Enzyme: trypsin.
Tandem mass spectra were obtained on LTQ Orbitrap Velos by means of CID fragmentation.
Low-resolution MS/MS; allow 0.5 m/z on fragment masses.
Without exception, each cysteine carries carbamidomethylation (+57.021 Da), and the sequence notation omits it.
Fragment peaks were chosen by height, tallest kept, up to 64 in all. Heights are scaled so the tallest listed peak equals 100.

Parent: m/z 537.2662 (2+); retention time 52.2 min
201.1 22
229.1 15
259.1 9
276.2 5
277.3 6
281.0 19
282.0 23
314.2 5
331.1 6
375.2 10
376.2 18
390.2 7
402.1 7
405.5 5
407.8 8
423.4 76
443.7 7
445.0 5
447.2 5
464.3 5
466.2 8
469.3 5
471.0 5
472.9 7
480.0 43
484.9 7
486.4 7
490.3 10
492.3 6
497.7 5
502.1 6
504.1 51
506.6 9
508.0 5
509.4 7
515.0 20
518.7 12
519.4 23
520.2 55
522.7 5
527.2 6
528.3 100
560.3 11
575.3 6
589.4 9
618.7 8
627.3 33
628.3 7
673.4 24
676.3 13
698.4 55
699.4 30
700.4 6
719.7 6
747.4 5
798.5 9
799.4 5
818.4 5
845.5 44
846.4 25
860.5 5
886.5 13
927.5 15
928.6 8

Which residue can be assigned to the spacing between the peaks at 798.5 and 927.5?
Peak-to-peak difference 129.0; matches glutamate (E), residue mass 129.0.

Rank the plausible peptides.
{"DLFAHDVEK": "99%"}

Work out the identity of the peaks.
276.2 [y2], 375.2 [y3], 490.3 [y4], 627.3 [y5], 314.2 [y5 2+], 698.4 [y6], 845.5 [y7], 423.4 [y7 2+], 480.0 [y8 2+], 229.1 [b2], 376.2 [b3], 447.2 [b4], 798.5 [b7], 927.5 [b8], 259.1 [y2-NH3], 201.1 [a2], 528.3 [parent-H2O 2+], 628.3 [y5 13C], 799.4 [b7 13C], 846.4 [y7 13C], 928.6 [b8 13C]